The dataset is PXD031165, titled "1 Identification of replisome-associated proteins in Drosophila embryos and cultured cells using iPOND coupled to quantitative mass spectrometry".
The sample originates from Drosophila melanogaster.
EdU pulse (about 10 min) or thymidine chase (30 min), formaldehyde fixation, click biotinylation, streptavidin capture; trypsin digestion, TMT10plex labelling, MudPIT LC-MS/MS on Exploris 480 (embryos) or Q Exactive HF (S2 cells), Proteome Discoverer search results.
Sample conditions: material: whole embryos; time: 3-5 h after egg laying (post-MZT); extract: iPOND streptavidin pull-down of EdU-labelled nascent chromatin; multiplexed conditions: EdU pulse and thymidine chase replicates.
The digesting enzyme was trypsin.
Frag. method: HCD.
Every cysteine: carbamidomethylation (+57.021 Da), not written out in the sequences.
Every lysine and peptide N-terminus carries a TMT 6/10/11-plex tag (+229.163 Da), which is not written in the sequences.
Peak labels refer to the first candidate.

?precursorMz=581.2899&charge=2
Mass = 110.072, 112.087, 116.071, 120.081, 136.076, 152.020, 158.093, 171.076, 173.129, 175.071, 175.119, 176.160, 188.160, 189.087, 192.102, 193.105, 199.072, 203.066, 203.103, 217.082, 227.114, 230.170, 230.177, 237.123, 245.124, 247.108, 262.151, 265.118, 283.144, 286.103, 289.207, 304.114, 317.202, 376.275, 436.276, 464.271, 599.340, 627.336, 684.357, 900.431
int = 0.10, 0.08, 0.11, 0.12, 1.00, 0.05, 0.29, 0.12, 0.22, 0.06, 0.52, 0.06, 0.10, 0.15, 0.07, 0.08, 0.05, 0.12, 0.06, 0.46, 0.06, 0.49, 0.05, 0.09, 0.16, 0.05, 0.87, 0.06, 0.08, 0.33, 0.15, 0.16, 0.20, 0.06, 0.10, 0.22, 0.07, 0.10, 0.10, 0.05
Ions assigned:
mz,ion
175.119,y1 +R
262.151,y2 +S
317.202,b1 +S
464.271,b2 +F
627.336,b3 +Y
684.357,b4 +G
900.431,b6 +TD
158.093,y1-NH3
245.124,y2-NH3
289.207,a1
436.276,a2
599.340,a3
175.071,int. DS-CO
189.087,int. TD-CO
199.072,int. TD-H2O
203.066,int. DS
217.082,int. TD
286.103,int. TDS-H2O
304.114,int. TDS
112.087,imm R-NH3
120.081,imm F
136.076,imm Y
230.170,tag ion
Possible identities:
1. SFYGTDSR [0.99]
Modifications: only the fixed ones | Formula: C48[13C]4H77N12[15N]O17 | Error: -1.1 ppm | Bonds covered: 6 of 7 | Order not fixed by the main ion series: T5-D6